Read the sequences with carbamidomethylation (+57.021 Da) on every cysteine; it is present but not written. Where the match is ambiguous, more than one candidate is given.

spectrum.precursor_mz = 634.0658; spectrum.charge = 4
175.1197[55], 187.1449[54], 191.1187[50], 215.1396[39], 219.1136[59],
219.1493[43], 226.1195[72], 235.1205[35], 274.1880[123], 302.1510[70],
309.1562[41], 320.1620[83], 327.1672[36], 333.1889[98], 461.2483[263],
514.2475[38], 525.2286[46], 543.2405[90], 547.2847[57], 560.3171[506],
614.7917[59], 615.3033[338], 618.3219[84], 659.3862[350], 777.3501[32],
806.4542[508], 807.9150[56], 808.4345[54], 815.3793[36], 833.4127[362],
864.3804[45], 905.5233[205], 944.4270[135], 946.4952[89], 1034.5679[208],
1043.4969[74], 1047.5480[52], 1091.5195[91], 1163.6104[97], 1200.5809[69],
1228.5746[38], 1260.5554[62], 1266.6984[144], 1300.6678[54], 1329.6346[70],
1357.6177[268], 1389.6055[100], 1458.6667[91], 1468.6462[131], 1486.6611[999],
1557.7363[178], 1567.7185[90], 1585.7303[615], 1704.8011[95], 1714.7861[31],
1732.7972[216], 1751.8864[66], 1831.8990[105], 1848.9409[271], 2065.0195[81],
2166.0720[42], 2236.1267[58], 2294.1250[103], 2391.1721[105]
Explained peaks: 806.4542 y7, 560.3171 y5, 659.3862 y6, 1848.9409 y16, 461.2483 y4, 1034.5679 y9, 905.5233 y8, 2391.1721 y22, 1831.8990 y16-NH3, 2294.1250 y21, 333.1889 y3, 1163.6104 y10, 543.2405 int. PGATSE, 2065.0195 y18, 226.1195 int. APG, 1751.8864 y15, 807.9150 y14++, 175.1197 y1, 1300.6678 y11, 2166.0720 y19, 327.1672 int. PGAT
Candidate sequences:
1) AAPGATSEPHSLNHEEVFVVQTGR (near certain, 99%)
Modified residues: none
Formula: C109H169N33O37
Monoisotopic mass: 2532.2357 Da
Protein: Cupin domain protein (SRIMR7_40195, A0ABY3ZIZ9)
Protein positions: 39-62
Protein's organism: Streptomyces rimosus
Peptide ends: one end was not made by the enzyme
Order not fixed by the main ion series: G4-A5, S7-E8, S11-N13, T22-G23

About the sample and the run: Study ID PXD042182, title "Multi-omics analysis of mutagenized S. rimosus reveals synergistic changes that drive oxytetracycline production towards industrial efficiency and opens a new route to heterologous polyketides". The sample was taken from Streptomyces rimosus subsp. rimosus. Recorded for this sample: material: cells. The peptides result from digestion with trypsin. Run on Q Exactive HF. Note that fragments of known charge are reported as if singly charged.